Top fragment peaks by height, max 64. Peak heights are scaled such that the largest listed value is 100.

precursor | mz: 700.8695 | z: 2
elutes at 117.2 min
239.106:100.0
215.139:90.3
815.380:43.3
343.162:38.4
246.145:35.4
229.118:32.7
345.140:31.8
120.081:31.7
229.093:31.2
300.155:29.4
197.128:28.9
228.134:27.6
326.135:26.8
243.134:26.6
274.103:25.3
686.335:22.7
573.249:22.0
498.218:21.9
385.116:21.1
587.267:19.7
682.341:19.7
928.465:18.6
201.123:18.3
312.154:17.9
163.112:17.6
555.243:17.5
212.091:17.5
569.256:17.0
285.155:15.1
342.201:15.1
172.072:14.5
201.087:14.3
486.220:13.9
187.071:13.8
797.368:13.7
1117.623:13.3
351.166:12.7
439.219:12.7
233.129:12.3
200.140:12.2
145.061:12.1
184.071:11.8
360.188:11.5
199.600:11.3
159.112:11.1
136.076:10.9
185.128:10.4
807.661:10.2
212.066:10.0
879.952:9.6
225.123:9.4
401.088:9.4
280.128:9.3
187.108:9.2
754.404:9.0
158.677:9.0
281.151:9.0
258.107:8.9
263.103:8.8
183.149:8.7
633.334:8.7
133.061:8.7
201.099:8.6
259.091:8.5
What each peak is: y2 +NL = 246.145, y3 +N = 360.188, b2 +EI = 243.134, b6 = 587.267, b8 +ID = 815.380, b9 +L = 928.465, y2-H2O = 228.134, y2-NH3 = 229.118, y3-NH3 = 343.162, b2-H2O = 225.123, b3-H2O = 312.154, b5-H2O = 498.218, b6-H2O = 569.256, b7-H2O = 682.341, b8-H2O = 797.368, a2 = 215.139, internal-GEA = 258.107, internal-SGE = 274.103, internal-AID = 300.155, internal-IDL = 342.201, internal-SGEA = 345.140
Possible sequences:
* EISGEAIDLINNL - 0.99
Modified residues: none
Chemical formula: C60H101N15O23
Calculated mass: 1399.7195 Da
Mass error: +3.5 ppm
Intensity explained: 44%
Cleavages seen: 6 of 12
Protein: Serine/threonine-protein kinase D3 (PRKD3, O94806)
Organism: Homo sapiens
Termini: one end was not made by the enzyme
Stretches of unproven order: E1-I2, S3-A6, I7-D8, N12-L13

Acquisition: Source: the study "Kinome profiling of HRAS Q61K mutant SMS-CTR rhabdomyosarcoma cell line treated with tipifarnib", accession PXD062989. The material is from Homo sapiens. Experimental condition: strain: SMS-CTR; material: rhabdomyosarcoma cell line; genotype: HRAS Q61K mutant; extract: multiplexed kinase inhibitor bead enrichment. Proteolytic enzyme: trypsin. Instrument: Q Exactive HF, HCD.